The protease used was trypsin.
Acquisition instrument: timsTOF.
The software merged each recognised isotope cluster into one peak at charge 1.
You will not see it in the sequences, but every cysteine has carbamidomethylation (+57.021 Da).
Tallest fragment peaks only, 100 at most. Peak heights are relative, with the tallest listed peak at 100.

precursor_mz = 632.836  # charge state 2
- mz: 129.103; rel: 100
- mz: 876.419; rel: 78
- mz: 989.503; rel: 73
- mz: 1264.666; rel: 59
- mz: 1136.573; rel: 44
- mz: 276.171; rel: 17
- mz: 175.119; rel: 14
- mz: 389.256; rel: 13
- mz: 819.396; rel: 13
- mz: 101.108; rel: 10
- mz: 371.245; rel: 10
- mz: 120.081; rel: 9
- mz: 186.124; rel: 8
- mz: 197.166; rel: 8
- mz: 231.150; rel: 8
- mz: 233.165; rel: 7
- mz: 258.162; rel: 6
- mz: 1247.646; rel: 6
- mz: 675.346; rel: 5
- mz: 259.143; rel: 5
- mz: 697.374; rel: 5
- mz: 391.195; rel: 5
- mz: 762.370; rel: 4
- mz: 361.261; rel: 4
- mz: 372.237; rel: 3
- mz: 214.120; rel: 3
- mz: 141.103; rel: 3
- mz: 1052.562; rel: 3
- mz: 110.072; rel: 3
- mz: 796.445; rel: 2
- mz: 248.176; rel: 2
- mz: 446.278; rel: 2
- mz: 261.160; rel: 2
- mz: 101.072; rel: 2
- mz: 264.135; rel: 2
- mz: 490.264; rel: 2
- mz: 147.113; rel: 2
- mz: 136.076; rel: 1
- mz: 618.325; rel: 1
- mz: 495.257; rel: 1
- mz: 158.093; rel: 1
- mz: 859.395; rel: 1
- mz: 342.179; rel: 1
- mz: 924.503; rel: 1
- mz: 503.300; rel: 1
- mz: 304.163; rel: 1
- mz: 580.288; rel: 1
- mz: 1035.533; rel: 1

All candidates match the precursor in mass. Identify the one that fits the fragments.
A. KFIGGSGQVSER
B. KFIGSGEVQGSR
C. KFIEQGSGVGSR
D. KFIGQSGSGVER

A

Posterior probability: 0.99
Explained peaks: imm. Q 101.072; a1 101.108; imm. F 120.081; y1-NH3 158.093; y1 175.119; internal FI-CO 233.165; a2 248.176; b2-H2O 258.162; b2-NH3 259.143; internal FI 261.160; b2 276.171; y2 304.163; a3 361.261; b3-H2O 371.245; b3 389.256; y3 391.195; b4 446.278; y4 490.264; y10^2 495.257; b5 503.300; y5 618.325; y6 675.346; y7 762.370; y8 819.396; y9-NH3 859.395; y9 876.419; y10 989.503; y11 1136.573; prec 1264.666